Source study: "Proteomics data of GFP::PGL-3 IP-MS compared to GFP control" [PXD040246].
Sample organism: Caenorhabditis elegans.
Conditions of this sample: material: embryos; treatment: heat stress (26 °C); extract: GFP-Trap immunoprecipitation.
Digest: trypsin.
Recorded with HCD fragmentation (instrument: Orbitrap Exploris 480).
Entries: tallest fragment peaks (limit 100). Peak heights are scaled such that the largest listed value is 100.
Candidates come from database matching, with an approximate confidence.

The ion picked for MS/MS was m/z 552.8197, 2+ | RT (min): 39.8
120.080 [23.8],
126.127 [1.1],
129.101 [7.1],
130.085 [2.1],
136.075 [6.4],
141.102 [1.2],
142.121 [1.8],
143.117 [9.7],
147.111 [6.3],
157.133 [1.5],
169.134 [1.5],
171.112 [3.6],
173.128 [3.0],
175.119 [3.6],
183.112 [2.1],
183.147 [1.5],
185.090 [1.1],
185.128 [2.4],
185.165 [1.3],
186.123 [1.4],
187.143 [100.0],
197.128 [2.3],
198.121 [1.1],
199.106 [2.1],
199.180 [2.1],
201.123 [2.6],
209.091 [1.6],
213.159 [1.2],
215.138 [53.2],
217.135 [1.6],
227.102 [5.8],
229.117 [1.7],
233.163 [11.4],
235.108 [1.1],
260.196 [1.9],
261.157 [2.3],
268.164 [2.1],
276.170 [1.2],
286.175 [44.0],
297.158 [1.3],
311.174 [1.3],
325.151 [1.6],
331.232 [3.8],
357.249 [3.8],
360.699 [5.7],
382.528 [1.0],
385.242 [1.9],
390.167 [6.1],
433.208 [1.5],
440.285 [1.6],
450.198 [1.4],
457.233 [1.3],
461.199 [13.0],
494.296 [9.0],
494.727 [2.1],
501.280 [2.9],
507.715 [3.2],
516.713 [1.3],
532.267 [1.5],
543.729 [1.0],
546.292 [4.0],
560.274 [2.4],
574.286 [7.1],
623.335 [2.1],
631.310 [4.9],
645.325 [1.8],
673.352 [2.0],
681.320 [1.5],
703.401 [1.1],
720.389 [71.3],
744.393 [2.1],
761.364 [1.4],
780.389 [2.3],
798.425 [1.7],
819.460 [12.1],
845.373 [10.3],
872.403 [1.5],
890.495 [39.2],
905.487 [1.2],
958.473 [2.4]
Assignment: TLAVPEYALK (99%)
Modified residues: none; Elemental formula: C52H85N11O15; Mass error: +2.0 ppm; Explained intensity: 76%; Backbone bonds with an ion: 8 of 9; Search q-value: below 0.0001; Protein: Lon protease homolog, mitochondrial (lonp-1, O44952); Position in protein: 416-425; Measured neutral mass: 1103.625 Da
Peak labels:
mz,ion
147.111,y(1)
260.196,y(2)
331.232,y(3)
494.296,y(4)
623.335,y(5)
720.389,y(6)
360.699,y(6) 2+
819.460,y(7)
890.495,y(8)
215.138,b(2)
286.175,b(3)
385.242,b(4)
129.101,y(1)-H2O
130.085,y(1)-NH3
197.128,b(2)-H2O
268.164,b(3)-H2O
187.143,a(2)
357.249,a(4)
143.117,int AV-CO
157.133,int LA-CO
171.112,int AV
185.128,int LA
199.106,int PE-CO
209.091,int PE-H2O
227.102,int PE
235.108,int YA
390.167,int PEY
461.199,int PEYA
574.286,int PEYAL
136.075,Y immonium